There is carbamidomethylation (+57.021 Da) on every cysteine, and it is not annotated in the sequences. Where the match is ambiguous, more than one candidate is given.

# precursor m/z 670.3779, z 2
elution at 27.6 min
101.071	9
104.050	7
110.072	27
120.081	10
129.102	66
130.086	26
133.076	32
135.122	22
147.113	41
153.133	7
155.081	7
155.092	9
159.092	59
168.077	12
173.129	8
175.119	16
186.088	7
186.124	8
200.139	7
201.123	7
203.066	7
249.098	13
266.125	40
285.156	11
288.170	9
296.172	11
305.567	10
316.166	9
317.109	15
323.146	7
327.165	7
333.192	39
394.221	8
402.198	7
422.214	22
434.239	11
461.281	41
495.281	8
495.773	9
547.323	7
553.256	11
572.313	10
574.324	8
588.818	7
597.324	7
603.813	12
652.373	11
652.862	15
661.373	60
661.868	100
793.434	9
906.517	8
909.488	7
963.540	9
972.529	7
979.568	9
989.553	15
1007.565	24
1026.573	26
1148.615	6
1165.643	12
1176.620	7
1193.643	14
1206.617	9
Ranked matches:
  QGKPRPELTWK 0.99
Molecular formula: C61H98N18O16
Precursor error: +0.3 ppm
Share of listed intensity explained: 57%
Bond coverage: 6 of 10
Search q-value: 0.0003
Protein match: Myosin-binding protein C, slow-type (Mybpc1, A0A571BEN1)
Protein positions: 833-843
Peptide ends: one end was not made by the enzyme
Peak assignments:
| m/z | ion |
|---|---|
| 661.868 | prec-NH3++ |
| 129.102 | y1-H2O |
| 661.373 | prec-H2O++ |
| 159.092 | imm W |
| 147.113 | y1 |
| 333.192 | y2 |
| 1026.573 | y8 |
| 130.086 | y1-NH3 |
| 1007.565 | b9 |
| 989.553 | b9-H2O |
| 1193.643 | b10 |
| 168.077 | b2-H2O |
| 1165.643 | a10 |
| 296.172 | b3-H2O |
| 434.239 | y3 |
| 495.773 | b9-NH3++ |
| 793.434 | b7 |
| 101.071 | a1 |
| 316.166 | y2-NH3 |
| 979.568 | a9 |
| 906.517 | b8 |
| 186.124 | internal GK |
| 495.281 | b9-H2O++ |
| 547.323 | y4 |
| 597.324 | b10++ |
| 1176.620 | b10-NH3 |
| 186.088 | b2 |

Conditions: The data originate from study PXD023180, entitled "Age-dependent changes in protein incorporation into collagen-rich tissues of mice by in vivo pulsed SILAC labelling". In terms of species, the sample is from Mus musculus. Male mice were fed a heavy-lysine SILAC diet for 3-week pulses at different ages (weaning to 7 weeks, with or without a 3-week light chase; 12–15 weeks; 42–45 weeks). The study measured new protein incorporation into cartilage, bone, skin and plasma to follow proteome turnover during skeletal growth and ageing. Sample details: treatment: pulsed SILAC heavy lysine diet. The protease here was trypsin. Fragmentation = HCD.